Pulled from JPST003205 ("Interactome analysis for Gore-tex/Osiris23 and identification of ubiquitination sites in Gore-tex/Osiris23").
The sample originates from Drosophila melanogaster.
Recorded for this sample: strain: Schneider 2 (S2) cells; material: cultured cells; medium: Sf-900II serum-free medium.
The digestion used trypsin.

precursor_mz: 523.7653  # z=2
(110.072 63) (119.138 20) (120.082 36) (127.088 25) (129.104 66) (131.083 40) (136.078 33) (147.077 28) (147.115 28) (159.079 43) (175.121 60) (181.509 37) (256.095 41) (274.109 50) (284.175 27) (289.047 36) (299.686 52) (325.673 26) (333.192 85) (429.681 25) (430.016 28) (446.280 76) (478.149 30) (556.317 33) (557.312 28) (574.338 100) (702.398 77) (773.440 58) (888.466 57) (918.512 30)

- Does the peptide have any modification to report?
  No.

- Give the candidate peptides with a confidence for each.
  ASDAQQLGTR, high

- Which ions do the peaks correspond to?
  175.121 is y1; 333.192 is y3; 446.280 is y4; 574.338 is y5; 702.398 is y6; 773.440 is y7; 888.466 is y8; 159.079 is b2; 274.109 is b3; 557.312 is y5-NH3; 256.095 is b3-H2O; 131.083 is a2